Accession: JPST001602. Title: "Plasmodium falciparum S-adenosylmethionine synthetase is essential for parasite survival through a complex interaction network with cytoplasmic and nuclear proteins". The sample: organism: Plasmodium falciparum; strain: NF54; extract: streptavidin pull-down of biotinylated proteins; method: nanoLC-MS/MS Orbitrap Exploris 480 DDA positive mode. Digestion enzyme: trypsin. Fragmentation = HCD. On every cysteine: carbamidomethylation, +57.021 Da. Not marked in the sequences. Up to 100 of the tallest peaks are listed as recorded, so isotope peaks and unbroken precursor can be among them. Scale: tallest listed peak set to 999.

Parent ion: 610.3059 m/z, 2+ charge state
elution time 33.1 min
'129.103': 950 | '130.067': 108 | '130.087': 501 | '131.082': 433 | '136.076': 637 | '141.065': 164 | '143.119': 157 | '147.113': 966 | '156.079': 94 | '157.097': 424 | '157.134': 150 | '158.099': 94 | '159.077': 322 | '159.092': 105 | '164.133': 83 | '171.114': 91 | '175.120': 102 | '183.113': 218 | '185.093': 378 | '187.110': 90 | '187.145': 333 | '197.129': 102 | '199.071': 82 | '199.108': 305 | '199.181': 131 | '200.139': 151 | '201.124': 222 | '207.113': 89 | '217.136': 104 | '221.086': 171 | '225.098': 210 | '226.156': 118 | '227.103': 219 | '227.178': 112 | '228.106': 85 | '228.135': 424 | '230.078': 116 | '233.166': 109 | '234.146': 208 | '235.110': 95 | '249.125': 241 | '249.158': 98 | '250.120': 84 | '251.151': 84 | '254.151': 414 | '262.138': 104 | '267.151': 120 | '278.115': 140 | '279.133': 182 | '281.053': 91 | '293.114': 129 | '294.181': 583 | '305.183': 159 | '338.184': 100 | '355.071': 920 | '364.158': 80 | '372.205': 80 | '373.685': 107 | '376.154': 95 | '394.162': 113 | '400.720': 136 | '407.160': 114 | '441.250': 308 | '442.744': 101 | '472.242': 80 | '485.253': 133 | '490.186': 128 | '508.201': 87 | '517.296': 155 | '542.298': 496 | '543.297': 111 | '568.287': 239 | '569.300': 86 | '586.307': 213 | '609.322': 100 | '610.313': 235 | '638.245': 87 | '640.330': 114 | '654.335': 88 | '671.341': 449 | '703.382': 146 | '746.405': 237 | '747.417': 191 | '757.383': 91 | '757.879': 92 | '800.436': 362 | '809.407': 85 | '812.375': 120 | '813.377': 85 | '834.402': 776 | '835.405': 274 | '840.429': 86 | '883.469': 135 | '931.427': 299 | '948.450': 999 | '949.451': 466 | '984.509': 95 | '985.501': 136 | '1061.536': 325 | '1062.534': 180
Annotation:
147.113	y1
294.181	y2
441.250	y3
542.298	y4
671.341	y5
834.402	y6
948.450	y7
1061.536	y8
159.077	b2
129.103	y1-H2O
130.087	y1-NH3
931.427	y7-NH3
141.065	b2-H2O
254.151	b3-H2O
131.082	a2
376.154	internal-YET-H2O
394.162	internal-YET
407.160	internal-NYE
508.201	internal-NYET
136.076	immonium Y
543.297	y4 isotope
835.405	y6 isotope
949.451	y7 isotope
1062.534	y8 isotope
Proposed sequence: GTLNYETFFK (99%)
Molecular formula: C58H82N12O17
Explained intensity: 46%
Order not shown by the fragments: G1-T2
Probable second peptide in the scan: SPESFFFTHGLAAEASK (3+), giving b2 185.093, y2 234.146, y3 305.183, y8 746.405, y9 883.469, y10 984.509